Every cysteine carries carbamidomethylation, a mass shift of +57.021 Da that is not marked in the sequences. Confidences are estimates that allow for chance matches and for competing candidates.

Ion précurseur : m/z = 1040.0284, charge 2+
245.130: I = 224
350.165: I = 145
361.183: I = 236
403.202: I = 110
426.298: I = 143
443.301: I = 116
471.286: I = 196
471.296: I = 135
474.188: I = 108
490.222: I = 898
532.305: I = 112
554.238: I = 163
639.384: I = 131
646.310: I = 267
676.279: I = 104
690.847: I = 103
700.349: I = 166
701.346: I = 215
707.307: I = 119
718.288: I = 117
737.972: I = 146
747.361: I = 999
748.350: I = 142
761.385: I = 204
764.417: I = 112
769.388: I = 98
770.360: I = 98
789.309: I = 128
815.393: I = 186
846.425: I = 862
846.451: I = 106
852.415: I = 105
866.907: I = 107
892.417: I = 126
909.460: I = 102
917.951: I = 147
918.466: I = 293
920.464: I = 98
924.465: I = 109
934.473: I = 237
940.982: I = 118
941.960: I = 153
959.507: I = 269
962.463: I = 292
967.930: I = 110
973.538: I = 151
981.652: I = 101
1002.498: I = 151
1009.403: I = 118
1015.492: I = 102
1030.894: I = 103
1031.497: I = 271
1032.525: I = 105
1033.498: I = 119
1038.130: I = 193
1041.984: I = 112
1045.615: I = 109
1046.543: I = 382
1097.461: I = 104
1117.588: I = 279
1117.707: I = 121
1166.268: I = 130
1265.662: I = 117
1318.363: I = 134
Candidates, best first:
#1 MILLDDNFASIVTGVEEGR - very strong
Molecular formula: C90H147N23O31S | Error: +3.3 ppm | Measured neutral mass: 2078.042 Da
Ions assigned: [(361.183, "y3"), (490.222, "y4"), (646.310, "y6"), (747.361, "y7"), (846.425, "y8"), (959.507, "y9"), (1046.543, "y10"), (1117.588, "y11"), (917.951, "y17(2+)"), (245.130, "b2"), (471.296, "b4"), (701.346, "b6"), (815.393, "b7"), (962.463, "b8"), (1033.498, "b9"), (852.415, "y16-H2O(2+)"), (909.460, "y17-NH3(2+)"), (1015.492, "b9-H2O"), (443.301, "a4"), (1031.497, "prec-NH3(2+)")]

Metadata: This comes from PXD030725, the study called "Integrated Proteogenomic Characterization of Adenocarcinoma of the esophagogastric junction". The biological material was derived from Homo sapiens. Sample conditions: material: esophagogastric junction tissue. Proteolysis: trypsin. The instrument in this experiment was autoflex.